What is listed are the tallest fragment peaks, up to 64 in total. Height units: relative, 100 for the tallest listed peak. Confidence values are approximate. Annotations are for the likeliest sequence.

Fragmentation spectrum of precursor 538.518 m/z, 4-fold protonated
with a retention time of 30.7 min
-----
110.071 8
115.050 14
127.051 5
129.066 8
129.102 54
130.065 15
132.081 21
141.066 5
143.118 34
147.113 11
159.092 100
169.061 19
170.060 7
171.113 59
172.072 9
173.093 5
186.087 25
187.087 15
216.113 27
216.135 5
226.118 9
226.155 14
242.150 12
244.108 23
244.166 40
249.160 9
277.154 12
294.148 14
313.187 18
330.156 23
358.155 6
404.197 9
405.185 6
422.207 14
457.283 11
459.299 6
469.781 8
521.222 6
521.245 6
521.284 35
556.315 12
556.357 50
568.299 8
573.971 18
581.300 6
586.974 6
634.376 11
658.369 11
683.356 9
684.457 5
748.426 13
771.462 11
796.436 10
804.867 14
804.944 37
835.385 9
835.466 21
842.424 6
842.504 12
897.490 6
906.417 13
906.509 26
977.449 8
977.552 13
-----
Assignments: 147.113 is y1+; 244.166 is y2+; 115.050 is b2+; 172.072 is b3+; 358.155 is b4+; 129.102 is y1-H2O+; 226.155 is y2-H2O+; 330.156 is a4+; 110.071 is Imm-H; 159.092 is Imm-W
Putative peptide: GGGWGQGGGTHSQWNKPSKPK [90%]
Modified residues: none
Matched intensity: 26%
Source protein: Major prion protein (PRNP, P04156)
Protein positions: 86-106
Taxon: Homo sapiens
Stretches of unproven order: G5-K19

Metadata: Species of origin: Homo sapiens. The peptide ions were fragmented by HCD.